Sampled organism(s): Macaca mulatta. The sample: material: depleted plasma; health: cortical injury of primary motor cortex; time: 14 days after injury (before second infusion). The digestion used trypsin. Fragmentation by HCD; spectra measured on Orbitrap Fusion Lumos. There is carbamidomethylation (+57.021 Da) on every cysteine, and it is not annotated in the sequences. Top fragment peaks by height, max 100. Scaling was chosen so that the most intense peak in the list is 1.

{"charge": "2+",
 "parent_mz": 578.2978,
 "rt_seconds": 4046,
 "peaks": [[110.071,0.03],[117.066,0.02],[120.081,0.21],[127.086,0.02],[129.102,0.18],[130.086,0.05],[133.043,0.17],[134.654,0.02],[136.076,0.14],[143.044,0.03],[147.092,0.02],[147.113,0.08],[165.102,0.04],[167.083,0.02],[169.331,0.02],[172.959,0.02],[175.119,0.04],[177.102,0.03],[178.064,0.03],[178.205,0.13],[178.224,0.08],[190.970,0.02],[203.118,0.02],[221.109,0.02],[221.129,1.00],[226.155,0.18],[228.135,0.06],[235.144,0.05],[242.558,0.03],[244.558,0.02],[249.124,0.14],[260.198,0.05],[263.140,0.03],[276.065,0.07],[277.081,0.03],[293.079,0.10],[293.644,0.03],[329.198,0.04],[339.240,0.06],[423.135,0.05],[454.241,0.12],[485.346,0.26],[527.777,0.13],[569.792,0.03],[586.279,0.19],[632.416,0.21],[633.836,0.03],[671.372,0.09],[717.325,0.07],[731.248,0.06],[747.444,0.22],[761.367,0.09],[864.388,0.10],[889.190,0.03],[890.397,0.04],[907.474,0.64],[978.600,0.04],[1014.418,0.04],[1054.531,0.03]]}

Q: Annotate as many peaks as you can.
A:
ion	m/z
y1	147.11
y2	260.20
y4	485.35
y5	632.42
y6	747.44
y7	907.47
y7++	454.24
y8++	527.78
b2	249.12
y1-H2O	129.10
y1-NH3	130.09
a2	221.13
parent-NH3++	569.79
int. PK	226.16
int. CD	276.07
int. PKI	339.24
int. FCD	423.14
imm(F)	120.08
imm(C(cam))	133.04

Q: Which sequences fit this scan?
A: TFCDFPKIK [confident]